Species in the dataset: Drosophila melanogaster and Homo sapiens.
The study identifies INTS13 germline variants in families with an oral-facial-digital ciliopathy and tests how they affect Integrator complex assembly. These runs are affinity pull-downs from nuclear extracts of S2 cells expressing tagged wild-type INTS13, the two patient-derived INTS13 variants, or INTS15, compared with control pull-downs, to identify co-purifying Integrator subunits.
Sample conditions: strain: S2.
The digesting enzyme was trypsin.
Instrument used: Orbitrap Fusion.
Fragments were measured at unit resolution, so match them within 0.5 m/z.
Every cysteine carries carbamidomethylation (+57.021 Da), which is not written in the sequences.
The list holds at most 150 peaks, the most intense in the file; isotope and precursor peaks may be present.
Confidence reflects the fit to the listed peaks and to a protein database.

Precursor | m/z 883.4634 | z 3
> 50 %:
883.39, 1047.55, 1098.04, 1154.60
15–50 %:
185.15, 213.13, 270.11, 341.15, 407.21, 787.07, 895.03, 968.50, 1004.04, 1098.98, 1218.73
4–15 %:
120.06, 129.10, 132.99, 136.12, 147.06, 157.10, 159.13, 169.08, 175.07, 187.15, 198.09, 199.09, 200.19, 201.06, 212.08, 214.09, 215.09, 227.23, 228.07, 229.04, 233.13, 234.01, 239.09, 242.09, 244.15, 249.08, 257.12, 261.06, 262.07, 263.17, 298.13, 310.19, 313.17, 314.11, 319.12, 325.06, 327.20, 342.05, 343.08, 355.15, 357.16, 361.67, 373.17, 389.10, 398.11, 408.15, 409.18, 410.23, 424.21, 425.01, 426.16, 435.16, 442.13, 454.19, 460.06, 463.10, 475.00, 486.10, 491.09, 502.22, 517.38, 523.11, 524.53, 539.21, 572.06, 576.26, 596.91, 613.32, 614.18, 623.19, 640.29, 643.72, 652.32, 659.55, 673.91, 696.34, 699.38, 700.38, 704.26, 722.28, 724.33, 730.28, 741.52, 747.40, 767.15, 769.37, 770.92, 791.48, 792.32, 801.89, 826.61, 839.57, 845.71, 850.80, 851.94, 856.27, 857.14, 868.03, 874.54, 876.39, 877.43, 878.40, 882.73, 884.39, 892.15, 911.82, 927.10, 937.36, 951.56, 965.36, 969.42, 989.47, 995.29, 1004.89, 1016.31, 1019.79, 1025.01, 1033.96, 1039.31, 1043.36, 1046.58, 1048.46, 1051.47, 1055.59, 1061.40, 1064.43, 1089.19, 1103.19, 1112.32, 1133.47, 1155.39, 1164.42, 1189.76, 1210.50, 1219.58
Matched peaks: 120.06: imm(F), 129.10: y1-H2O, 136.12: imm(Y), 147.06: y1, 159.13: imm(W), 185.15: a2, 213.13: b2, 242.09: a3, 270.11: b3, 310.19: y2, 313.17: a4, 341.15: b4, 407.21: y3, 408.15: y3+i, 454.19: b5, 623.19: y5, 704.26: y6-H2O, 722.28: y6, 787.07: y13^2, 877.43: precursor-H2O^3, 895.03: y15^2, 968.50: y16^2, 1004.04: y17^2, 1047.55: y18^2, 1089.19: y19-H2O^2, 1098.04: y19^2, 1154.60: y20^2, 1218.73: y22^2
Match: LVGAITSAFSEIRPPNWSVSEPYK (confidence 99%)
Calculated mass: 2647.3646 Da
Error: +1.4 ppm
Intensity explained: 42%
Species: Drosophila melanogaster
Order not fixed by the main ion series: L1-V2, S10-E11, I12-S18, S20-E21